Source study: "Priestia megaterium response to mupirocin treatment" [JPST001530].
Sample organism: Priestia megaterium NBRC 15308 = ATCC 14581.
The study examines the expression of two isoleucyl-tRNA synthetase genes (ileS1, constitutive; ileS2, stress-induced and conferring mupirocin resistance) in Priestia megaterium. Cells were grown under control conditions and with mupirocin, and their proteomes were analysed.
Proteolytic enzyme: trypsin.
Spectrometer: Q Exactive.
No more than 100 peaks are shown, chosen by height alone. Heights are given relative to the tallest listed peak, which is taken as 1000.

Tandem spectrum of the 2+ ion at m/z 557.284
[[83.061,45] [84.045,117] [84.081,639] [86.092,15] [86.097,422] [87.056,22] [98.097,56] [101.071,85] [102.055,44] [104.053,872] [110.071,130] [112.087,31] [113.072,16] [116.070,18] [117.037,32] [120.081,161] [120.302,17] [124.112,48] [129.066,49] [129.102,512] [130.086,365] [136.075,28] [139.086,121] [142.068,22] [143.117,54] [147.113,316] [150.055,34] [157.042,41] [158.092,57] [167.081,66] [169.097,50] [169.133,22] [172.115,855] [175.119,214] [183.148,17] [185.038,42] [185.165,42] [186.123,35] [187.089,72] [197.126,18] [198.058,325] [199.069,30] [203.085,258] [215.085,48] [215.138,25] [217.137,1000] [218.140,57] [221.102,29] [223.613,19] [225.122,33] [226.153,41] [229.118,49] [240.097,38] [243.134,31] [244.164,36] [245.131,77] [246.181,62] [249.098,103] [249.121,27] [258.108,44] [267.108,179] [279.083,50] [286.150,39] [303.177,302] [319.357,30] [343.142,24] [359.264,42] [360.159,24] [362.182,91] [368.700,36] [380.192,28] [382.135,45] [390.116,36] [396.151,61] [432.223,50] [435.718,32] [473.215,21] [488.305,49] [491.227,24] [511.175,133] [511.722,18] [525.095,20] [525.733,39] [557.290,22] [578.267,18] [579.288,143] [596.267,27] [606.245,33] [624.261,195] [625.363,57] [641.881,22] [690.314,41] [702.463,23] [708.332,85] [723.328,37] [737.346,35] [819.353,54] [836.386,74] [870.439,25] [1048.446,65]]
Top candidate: MLDEHELVK [secure, 99%]
Modifications: none
Elemental formula: C48H80N12O16S
Theoretical neutral mass: 1112.5536 Da
Intensity explained: 49%
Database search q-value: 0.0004
Peak labels:
84.05 Imm-E-H2O
84.08 Imm-K-NH3
86.10 Imm-L/I
102.06 Imm-E
104.05 Imm-M
110.07 Imm-H
129.10 y1-H2O
130.09 y1-NH3
147.11 y1
217.14 a2
218.14 a2 13C
245.13 b2
246.18 y2
359.26 y3
360.16 b3
362.18 internal-HEL-H2O
368.70 y6-H2O^2
380.19 internal-HEL
382.14 internal-DEH
396.15 internal-EHE
488.31 y4
511.18 internal-DEHE
625.36 y5
Probable second peptide in the scan: M(+15.99)MQEFEQR (2+, m/z 557.74): y1 175.12, b2 279.08, y2 303.18, y3 432.22, y4 579.29, y5 708.33, y6 836.39